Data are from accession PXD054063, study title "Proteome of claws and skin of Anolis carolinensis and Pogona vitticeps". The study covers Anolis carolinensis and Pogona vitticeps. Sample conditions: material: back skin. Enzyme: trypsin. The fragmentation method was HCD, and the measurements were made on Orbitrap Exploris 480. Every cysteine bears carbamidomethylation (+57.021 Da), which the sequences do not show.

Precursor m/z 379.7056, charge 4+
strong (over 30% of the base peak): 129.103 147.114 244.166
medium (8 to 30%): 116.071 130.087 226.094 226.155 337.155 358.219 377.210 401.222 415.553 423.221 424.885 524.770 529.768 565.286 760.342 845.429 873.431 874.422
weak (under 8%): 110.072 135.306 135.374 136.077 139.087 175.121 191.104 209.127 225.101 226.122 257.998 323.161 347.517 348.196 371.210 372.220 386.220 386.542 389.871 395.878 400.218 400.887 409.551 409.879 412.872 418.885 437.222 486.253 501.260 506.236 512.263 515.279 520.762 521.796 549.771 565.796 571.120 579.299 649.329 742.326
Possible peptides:
* SHRYESLKGVDPK [high]
Molecular formula: C66H106N20O21
Precursor error: +6.0 ppm
Share of listed intensity explained: 60%
Bond coverage: 10 of 12
Source protein: 60S ribosomal protein L29 (RPL29, A0ABM5FKF7)
Residues: 26-38
Taxon: Pogona vitticeps
Measured neutral mass: 1514.793 Da
Residues whose order the peaks leave open: S1-H2, Y4-E5
Peak annotations:
y1 +K	147.114
y2 +P	244.166
y5 +GVD	515.279
b2 +SH	225.101
b3++ +R	191.104
b5++ +YE	337.155
b6 +S	760.342
b7 +L	873.431
b7++	437.222
b8++ +K	501.260
b9++ +G	529.768
b10++ +V	579.299
b10+++	386.542
b11+++ +D	424.885
y1-H2O	129.103
y1-NH3	130.087
y2-H2O	226.155
b6-H2O	742.326
b9-H2O++	520.762
a7	845.429
int(KGVD)	400.218
imm H	110.072
imm Y	136.077